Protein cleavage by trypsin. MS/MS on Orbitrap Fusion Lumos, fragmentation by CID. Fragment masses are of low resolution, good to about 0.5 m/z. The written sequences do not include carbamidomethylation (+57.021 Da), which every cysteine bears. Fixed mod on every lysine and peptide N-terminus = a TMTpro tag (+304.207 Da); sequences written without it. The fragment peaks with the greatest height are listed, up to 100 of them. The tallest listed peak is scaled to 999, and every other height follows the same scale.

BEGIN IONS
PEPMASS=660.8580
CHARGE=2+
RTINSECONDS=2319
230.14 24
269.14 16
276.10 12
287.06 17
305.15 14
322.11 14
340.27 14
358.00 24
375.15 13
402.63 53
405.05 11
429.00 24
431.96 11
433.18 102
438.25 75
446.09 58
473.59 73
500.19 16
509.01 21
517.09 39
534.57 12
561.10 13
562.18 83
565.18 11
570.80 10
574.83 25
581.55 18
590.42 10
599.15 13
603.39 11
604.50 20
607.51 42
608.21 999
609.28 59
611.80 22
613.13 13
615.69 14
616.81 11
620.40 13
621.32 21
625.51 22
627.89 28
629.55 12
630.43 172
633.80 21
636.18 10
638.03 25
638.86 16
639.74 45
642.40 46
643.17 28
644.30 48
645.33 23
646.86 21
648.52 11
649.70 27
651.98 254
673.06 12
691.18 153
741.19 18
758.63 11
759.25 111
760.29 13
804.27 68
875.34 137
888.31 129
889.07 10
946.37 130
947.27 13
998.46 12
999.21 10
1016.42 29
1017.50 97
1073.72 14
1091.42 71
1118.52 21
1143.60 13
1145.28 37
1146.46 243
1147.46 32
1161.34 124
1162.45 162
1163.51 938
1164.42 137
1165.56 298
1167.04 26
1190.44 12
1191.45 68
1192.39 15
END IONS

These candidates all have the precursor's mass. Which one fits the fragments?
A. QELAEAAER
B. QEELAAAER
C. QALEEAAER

B, which is QEELAAAER. Matched fragment ions of the b and y series: 11 for A, 14 for B and 9 for C.

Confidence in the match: 99%
Identified fragments: {"446.09": "y4", "517.09": "y5", "759.25": "y7", "888.31": "y8", "433.18": "b1", "562.18": "b2", "691.18": "b3", "804.27": "b4", "875.34": "b5", "946.37": "b6", "1017.50": "b7", "1146.46": "b8", "358.00": "y3-NH3", "429.00": "y4-NH3", "1118.52": "a8", "651.98": "parent-H2O^2", "760.29": "y7 isotope", "947.27": "b6 isotope", "1147.46": "b8 isotope"}